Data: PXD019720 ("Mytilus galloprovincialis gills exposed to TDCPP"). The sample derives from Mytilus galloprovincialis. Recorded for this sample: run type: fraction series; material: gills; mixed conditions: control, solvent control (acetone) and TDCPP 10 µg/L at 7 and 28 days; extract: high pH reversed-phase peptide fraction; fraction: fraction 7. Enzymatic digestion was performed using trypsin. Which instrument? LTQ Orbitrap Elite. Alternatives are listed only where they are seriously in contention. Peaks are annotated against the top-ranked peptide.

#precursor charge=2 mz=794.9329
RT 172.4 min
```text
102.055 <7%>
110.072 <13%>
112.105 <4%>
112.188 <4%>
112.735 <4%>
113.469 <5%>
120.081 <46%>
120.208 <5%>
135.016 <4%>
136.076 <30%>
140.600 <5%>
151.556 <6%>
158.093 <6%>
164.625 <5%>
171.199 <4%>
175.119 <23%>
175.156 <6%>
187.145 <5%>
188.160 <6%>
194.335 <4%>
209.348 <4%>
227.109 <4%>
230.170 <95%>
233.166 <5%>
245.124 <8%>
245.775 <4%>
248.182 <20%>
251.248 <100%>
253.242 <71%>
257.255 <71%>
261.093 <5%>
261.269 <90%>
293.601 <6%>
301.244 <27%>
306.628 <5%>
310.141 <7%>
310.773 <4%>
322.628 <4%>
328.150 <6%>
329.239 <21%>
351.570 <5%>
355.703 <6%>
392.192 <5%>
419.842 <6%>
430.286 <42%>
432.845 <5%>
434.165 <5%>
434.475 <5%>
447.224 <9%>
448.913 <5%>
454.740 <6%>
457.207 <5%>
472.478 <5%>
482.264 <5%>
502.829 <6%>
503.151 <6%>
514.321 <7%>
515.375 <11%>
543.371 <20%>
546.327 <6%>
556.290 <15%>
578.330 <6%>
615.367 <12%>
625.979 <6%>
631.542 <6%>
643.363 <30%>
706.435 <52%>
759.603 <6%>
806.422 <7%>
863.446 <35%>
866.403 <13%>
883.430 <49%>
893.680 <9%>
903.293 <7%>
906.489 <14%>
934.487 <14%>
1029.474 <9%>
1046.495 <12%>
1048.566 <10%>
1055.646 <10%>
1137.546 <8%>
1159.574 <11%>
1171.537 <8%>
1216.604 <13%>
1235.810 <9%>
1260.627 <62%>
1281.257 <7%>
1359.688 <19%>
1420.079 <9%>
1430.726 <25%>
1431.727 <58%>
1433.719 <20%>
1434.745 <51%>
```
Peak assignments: 175.119 y1, 556.290 y4, 883.430 y7, 1046.495 y8, 1159.574 y9, 1260.627 y10, 329.239 b1, 430.286 b2, 543.371 b3, 706.435 b4, 158.093 y1-NH3, 245.124 y2-NH3, 392.192 y3-NH3, 866.403 y7-NH3, 1029.474 y8-NH3, 301.244 a1, 515.375 a3, 310.141 internal-PTE-H2O, 328.150 internal-PTE, 102.055 imm. E, 120.081 imm. F, 136.076 imm. Y, 230.170 tag ion
Candidate sequences:
- (tmt)-VTLYPTEFFSR - confident
Modified residues: a TMT 6/10/11-plex tag on the N-terminus
Molecular formula: C73[13C]4H114N15[15N]O20
Precursor error: +0.8 ppm
Matched intensity: 37%
Observed mass: 1587.851 Da